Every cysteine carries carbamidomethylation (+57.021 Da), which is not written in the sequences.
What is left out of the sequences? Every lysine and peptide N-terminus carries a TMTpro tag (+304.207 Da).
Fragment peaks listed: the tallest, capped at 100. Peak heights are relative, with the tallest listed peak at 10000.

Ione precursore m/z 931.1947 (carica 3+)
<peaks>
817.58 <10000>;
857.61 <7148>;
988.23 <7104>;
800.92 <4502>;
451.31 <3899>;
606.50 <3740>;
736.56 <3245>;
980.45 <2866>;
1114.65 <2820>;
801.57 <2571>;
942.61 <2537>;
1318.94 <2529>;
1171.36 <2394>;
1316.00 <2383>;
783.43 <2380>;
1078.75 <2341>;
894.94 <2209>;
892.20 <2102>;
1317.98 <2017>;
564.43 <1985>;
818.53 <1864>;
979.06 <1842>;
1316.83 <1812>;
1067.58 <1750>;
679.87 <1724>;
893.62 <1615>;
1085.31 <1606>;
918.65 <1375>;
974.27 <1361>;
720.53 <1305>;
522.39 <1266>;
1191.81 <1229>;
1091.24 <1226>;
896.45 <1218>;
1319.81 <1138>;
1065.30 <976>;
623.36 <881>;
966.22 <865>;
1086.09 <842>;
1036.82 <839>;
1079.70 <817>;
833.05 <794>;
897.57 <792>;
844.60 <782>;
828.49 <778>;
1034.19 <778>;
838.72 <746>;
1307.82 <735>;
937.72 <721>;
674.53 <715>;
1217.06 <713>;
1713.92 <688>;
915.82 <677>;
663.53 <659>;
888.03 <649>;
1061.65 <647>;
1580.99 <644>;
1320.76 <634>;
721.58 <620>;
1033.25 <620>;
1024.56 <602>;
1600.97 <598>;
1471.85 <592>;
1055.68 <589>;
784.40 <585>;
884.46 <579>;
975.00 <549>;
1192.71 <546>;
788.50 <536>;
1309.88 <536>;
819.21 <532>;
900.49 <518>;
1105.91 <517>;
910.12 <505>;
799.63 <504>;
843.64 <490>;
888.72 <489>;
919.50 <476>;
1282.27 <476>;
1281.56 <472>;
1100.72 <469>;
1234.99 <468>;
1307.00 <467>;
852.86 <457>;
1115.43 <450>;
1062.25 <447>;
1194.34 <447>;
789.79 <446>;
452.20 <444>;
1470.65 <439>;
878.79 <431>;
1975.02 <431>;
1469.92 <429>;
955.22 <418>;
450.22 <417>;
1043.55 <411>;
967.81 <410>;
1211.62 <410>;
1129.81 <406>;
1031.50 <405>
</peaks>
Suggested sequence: TEKEDFIELCTPGVIK
Confidence in the match: 0.99
Close rivals: none found
Mods: only the fixed ones; Molecular formula: C107[13C]21H210N22[15N]6O37S; Matched intensity: 52%; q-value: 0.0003; Species: Homo sapiens; Observed mass: 2790.562 Da; Stretches of unproven order: T1-K3, E4-D5
Peak annotations:
m/z 817.58: y5+
m/z 857.61: b9++
m/z 988.23: b11++
m/z 800.92: b8++
m/z 451.31: y1+
m/z 606.50: b5++
m/z 736.56: b7++
m/z 1114.65: b14++
m/z 1171.36: b15++
m/z 1078.75: y7+ or b4-H2O+
m/z 564.43: y2+
m/z 818.53: y5+ isotope
m/z 979.06: b11-H2O++
m/z 679.87: b6++
m/z 918.65: y6+
m/z 720.53: y4+
m/z 1191.81: y8+
m/z 1065.30: b13++
m/z 1036.82: b12++
m/z 937.72: b10++
m/z 1713.92: b9+
m/z 663.53: y3+
m/z 1061.65: y7-NH3+
m/z 1580.99: y11+
m/z 721.58: y4+ isotope
m/z 1600.97: b8+
m/z 1471.85: b7+
m/z 1192.71: y8+ isotope
m/z 799.63: y5-H2O+
m/z 919.50: y6+ isotope
m/z 452.20: y1+ isotope
m/z 1975.02: b11+
m/z 967.81: b3+
m/z 1211.62: b5+

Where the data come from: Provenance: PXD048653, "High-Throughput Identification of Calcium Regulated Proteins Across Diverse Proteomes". Sample source (organism): Homo sapiens. Sample details: strain: HEK293T; material: cell lysate, soluble fraction after heating; treatment: thermal gradient 42-62 °C (PISA); fraction: 3. Digested with trypsin. Note that the data were acquired on Orbitrap Eclipse with CID fragmentation. Fragment tolerance: 0.5 m/z.